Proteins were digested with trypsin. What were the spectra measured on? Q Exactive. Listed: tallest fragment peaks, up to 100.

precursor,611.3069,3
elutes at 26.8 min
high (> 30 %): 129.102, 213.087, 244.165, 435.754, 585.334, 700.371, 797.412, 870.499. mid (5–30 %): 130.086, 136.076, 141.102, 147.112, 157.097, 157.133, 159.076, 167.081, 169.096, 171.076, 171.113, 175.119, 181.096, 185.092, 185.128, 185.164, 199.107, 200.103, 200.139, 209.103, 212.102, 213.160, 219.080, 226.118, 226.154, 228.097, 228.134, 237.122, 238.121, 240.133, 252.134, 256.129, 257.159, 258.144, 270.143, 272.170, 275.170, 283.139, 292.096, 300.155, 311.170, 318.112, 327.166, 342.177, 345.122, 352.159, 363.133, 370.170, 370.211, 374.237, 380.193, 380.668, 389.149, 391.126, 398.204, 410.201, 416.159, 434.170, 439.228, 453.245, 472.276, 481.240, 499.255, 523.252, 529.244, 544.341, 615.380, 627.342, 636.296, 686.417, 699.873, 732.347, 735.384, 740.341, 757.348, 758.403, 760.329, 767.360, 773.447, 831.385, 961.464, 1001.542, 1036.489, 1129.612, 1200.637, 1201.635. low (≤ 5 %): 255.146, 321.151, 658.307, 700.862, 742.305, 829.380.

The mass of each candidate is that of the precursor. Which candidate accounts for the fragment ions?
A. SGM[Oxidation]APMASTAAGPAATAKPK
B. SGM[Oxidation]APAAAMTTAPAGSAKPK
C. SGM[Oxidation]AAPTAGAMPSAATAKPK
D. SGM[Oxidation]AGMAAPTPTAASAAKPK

Choose C, SGM[Oxidation]AAPTAGAMPSAATAKPK. A count of matched b and y ions gives 8 for A, 5 for B, 17 for C and 5 for D.

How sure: 99%
Peak identities:
  147.11 y1
  244.17 y2
  544.34 y5
  615.38 y6
  686.42 y7
  773.45 y8
  870.50 y9
  435.75 y9²⁺
  1001.54 y10
  1129.61 y12
  1200.64 y13
  699.87 y15²⁺
  735.38 y16²⁺
  292.10 b3
  363.13 b4
  434.17 b5
  760.33 b9
  129.10 y1-H2O
  130.09 y1-NH3
  226.15 y2-H2O
  228.10 b3-CH4SO
  345.12 b4-H2O
  370.17 b5-CH4SO
  416.16 b5-H2O
  200.10 int. AGA
  240.13 int. AAP
  252.13 int. APT-H2O
  256.13 int. PSA
  270.14 int. APT
  327.17 int. PTAG
  398.20 int. PTAGA
  529.24 int. PTAGAM
  700.37 y15²⁺ iso1